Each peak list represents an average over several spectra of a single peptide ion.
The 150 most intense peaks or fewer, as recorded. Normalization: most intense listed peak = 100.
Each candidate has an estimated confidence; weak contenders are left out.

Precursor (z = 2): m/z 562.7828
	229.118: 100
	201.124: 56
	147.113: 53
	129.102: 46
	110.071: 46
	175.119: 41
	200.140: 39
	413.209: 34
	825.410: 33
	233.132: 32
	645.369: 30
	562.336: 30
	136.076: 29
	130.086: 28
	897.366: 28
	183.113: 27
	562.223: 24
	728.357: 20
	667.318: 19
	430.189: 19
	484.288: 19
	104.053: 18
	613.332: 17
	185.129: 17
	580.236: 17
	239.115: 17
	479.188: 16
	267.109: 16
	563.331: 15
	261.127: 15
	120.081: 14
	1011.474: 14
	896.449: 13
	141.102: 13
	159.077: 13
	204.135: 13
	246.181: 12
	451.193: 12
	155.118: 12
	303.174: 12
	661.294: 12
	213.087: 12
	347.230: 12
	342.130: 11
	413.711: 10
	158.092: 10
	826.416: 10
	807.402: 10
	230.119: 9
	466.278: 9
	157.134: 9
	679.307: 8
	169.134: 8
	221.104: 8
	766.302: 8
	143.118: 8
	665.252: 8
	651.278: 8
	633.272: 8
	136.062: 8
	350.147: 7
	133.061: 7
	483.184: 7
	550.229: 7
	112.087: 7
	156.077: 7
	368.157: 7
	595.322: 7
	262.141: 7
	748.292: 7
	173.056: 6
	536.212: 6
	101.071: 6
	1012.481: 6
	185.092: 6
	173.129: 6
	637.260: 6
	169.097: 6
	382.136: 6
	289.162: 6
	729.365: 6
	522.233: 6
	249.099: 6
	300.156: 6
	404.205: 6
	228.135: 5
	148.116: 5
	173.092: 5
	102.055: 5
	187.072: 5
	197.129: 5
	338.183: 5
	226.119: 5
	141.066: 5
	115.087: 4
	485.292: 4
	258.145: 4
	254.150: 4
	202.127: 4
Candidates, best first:
1) IDAPDEHTVK - 0.99
Calculated mass: 1123.5510 Da
Taxon: Escherichia coli
Order taken from the database: none
Ion assignments: 229.12: b2 | 201.12: a2 | 147.11: y1 | 129.10: y1-H2O | 110.07: imm. H | 413.21: y7²⁺ | 825.41: y7 | 130.09: y1-NH3 | 728.36: y6 | 484.29: y4 | 613.33: y5 | 580.24: PDEHT internal | 479.19: PDEH internal | 1011.47: y9 | 896.45: y8 | 246.18: y2 | 347.23: y3 | 342.13: PDE internal | 413.71: y7²⁺ isotope | 826.42: y7 isotope | 807.40: y7-H2O | 230.12: b2 isotope | 466.28: y4-H2O | 679.31: PDEHTV internal | 350.15: EHT-H2O internal | 483.18: DEHT internal | 368.16: EHT internal | 595.32: y5-H2O | 1012.48: y9 isotope | 382.14: DEH internal | 729.37: y6 isotope | 300.16: b3 | 404.21: y7-H2O²⁺ | 148.12: y1 isotope | 102.06: imm. E | 338.18: HTV internal | 485.29: y4 isotope | 202.13: a2 isotope

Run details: In terms of species, the sample is from Escherichia coli. Fragmentation type: HCD.